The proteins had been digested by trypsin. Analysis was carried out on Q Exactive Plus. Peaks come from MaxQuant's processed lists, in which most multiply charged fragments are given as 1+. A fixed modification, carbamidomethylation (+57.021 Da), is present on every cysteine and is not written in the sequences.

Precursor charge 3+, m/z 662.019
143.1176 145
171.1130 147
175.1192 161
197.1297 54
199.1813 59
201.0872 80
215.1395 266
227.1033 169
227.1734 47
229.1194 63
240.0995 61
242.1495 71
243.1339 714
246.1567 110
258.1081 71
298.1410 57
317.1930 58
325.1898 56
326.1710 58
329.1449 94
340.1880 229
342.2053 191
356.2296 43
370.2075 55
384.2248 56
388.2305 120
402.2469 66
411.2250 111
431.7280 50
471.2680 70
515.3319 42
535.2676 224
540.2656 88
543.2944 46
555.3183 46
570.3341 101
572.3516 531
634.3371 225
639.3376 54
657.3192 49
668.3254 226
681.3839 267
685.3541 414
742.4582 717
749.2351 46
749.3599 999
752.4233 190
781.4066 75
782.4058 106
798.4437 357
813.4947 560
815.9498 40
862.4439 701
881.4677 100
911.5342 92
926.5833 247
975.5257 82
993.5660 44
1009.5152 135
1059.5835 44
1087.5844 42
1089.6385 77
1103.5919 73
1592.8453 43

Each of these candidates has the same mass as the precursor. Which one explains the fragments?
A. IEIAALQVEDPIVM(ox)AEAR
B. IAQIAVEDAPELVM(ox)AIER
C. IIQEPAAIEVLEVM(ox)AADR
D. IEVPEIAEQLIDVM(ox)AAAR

Answer: D, IEVPEIAEQLIDVM(ox)AAAR.

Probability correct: 99%
Marked peaks:
175.1192,y1
246.1567,y2
317.1930,y3
388.2305,y4
535.2676,y5
634.3371,y6
749.3599,y7
862.4439,y8
431.7280,y8^2
975.5257,y9
1103.5919,y10
243.1339,b2
342.2053,b3
681.3839,b6
752.4233,b7
881.4677,b8
1009.5152,b9
471.2680,y5-CH4SO
570.3341,y6-CH4SO
798.4437,y8-CH4SO
911.5342,y9-CH4SO
543.2944,y10-H2O^2
215.1395,a2
197.1297,int(VP)
199.1813,int(LI-CO)
201.0872,int(AE)
227.1033,int(PE)
227.1734,int(LI)
229.1194,int(EV)
240.0995,int(EQ-H2O)
242.1495,int(QL)
258.1081,int(EQ)
326.1710,int(EVP)
329.1449,int(AEQ)
340.1880,int(PEI)
411.2250,int(PEIA)
540.2656,int(PEIAE)
668.3254,int(PEIAEQ)